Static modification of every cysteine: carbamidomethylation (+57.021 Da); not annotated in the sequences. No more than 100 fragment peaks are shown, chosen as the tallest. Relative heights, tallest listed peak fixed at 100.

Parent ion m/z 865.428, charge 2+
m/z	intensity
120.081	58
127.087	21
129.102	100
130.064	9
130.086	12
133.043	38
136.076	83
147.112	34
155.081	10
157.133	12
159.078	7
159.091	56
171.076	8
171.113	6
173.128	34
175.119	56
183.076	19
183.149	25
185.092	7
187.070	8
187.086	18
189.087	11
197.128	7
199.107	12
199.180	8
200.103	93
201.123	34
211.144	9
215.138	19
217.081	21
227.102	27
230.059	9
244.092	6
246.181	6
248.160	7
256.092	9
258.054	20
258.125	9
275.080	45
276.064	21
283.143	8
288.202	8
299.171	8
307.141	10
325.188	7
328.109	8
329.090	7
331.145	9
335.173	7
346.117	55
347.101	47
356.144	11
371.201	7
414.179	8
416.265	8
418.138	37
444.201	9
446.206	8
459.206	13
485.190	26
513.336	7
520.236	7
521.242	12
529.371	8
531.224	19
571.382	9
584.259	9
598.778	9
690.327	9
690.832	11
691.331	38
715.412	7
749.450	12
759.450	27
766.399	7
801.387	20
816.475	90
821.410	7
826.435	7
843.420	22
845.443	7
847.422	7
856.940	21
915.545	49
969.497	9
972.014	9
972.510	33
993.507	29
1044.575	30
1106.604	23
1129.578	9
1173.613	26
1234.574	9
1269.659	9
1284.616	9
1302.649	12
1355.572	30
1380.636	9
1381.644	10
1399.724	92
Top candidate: AQMPEEEVGPFVAGLR (good)
Elemental formula: C76H120N20O24S; Matched intensity: 31%; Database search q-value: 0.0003; Measured neutral mass: 1728.841 Da
Identified fragments: {"y1": 175.119, "y2": 288.202, "y4": 416.265, "y7": 759.450, "y8": 816.475, "y9": 915.545, "y10": 1044.575, "y11": 1173.613, "y12": 1302.649, "y13": 1399.724, "b2": 200.103, "b3": 331.145, "y15-17(2+)": 821.410, "b2-17": 183.076, "int PEE": 356.144, "int PEEE": 485.190, "int PEEEV": 584.259, "F immonium": 120.081}

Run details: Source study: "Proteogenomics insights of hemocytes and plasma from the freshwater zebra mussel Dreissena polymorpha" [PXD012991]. The origin of the sample is Dreissena polymorpha. The protein sample was treated with trypsin for digestion. Note that the instrument was Q Exactive.